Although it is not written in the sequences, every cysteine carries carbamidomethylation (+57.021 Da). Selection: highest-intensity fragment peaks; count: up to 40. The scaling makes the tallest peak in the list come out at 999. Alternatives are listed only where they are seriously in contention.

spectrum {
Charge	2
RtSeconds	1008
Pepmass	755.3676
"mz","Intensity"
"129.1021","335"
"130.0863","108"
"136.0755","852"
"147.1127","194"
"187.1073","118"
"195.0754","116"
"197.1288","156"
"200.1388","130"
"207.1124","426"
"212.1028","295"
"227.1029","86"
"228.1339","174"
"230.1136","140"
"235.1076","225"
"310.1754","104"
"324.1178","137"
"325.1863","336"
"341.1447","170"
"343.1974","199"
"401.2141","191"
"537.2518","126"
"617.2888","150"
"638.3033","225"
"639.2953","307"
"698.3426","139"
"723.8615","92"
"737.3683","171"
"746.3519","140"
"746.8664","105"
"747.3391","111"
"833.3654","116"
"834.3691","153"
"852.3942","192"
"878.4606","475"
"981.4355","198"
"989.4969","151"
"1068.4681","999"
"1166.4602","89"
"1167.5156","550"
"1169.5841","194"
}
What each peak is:
mz,ion
147.1127,y1 +K
310.1754,y2 +Y
878.4606,y7
1169.5841,y9 +YQ
698.3426,y11++ +PE
212.1028,b2 +NP
341.1447,b3 +E
129.1021,y1-H2O
130.0863,y1-NH3
989.4969,y8-NH3
195.0754,b2-NH3
324.1178,b3-NH3
746.3519,parent-H2O++
136.0755,Imm-Y
Top hit: NPEYQPDDKLYK (confidence 99%)
Modifications: none; Elemental formula: C68H100N16O23; Calculated monoisotopic mass: 1508.7147 Da; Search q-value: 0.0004; Measured neutral mass: 1508.721 Da

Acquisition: Enzyme: trypsin. Method used for fragmentation: HCD.